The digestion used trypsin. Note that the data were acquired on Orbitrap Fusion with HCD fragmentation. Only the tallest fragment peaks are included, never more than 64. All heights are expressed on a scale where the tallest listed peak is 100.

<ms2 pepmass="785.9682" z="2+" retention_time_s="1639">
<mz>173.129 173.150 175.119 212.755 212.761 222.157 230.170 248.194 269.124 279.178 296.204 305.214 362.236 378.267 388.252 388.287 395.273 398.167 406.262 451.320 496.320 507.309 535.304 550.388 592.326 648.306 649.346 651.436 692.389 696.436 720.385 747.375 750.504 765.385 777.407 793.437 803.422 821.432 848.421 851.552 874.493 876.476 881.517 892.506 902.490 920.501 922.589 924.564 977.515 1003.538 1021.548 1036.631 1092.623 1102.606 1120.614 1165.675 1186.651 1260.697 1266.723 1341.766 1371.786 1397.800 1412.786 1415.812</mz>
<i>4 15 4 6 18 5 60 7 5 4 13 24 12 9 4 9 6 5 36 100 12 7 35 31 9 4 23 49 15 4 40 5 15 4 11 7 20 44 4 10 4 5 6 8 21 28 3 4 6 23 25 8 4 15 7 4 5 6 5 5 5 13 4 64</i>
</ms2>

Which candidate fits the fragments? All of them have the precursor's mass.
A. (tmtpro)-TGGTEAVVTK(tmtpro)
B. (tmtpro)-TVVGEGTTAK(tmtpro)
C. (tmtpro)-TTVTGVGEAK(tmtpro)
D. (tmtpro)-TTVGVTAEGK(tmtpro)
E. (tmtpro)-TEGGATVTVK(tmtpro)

E, i.e. (tmtpro)-TEGGATVTVK(tmtpro).

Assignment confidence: very high
Ion assignments:
305.214	tag ion
378.267	a1
406.262	b1
451.320	y1
507.309	a2
535.304	b2
550.388	y2
592.326	b3
649.346	b4
651.436	y3
692.389	a5
720.385	b5
750.504	y4
793.437	a6
803.422	b6-H2O
821.432	b6
851.552	y5
892.506	a7
902.490	b7-H2O
920.501	b7
922.589	y6
1003.538	b8-H2O
1021.548	b8
1036.631	y8
1092.623	a9
1102.606	b9-H2O
1120.614	b9
1165.675	y9